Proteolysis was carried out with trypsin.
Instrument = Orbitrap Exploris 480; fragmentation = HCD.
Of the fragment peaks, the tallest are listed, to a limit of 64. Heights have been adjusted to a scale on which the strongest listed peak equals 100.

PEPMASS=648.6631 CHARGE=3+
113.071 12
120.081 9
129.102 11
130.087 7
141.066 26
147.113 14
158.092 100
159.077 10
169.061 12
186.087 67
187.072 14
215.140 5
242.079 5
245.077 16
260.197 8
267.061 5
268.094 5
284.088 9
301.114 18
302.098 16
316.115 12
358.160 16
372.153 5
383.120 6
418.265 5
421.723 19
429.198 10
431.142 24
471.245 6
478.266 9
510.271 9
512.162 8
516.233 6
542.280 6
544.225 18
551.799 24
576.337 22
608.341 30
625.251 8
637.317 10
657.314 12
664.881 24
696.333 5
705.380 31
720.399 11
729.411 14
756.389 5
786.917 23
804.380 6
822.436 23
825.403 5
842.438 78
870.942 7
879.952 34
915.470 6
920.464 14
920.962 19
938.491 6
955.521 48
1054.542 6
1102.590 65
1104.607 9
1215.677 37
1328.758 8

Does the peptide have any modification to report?
No.

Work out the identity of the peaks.
147.113 -> y(1), 260.197 -> y(2), 418.265 -> y(4), 576.337 -> y(6), 705.380 -> y(7), 842.438 -> y(8), 421.723 -> y(8)²⁺, 955.521 -> y(9), 478.266 -> y(9)²⁺, 1102.590 -> y(10), 551.799 -> y(10)²⁺, 1215.677 -> y(11), 608.341 -> y(11)²⁺, 1328.758 -> y(12), 664.881 -> y(12)²⁺, 729.411 -> y(13)²⁺, 786.917 -> y(14)²⁺, 822.436 -> y(15)²⁺, 879.952 -> y(16)²⁺, 915.470 -> y(17)²⁺, 186.087 -> b(2), 301.114 -> b(3), 372.153 -> b(4), 129.102 -> y(1)-H2O, 130.087 -> y(1)-NH3, 825.403 -> y(8)-NH3, 938.491 -> y(9)-NH3, 720.399 -> y(13)-H2O²⁺, 870.942 -> y(16)-H2O²⁺, 169.061 -> b(2)-NH3, 284.088 -> b(3)-NH3, 158.092 -> a(2), 141.066 -> internal GT-H2O, 159.077 -> internal GT, 187.072 -> internal AD, 215.140 -> internal TL, 245.077 -> internal DE, 302.098 -> internal DAD, 316.115 -> internal ADE, 358.160 -> internal DEL, 429.198 -> internal ADEL, 431.142 -> internal DADE, 471.245 -> internal DELL, 120.081 -> Imm-F

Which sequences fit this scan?
NADADELLFIHEGTGTLK
Posterior probability: 99%

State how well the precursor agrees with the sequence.
The calculated m/z is 648.6618, so the error is +2.0 ppm.

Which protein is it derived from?
Homogentisate 12-dioxygenase (Celly_0865, F0RD10, Cellulophaga lytica), residues 118 to 135.

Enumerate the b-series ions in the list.
b2, b3 and b4.

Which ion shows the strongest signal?
m/z: 158.092 | Ion: a(2) | Description: the first 2 residues (NA), charge 1+, minus CO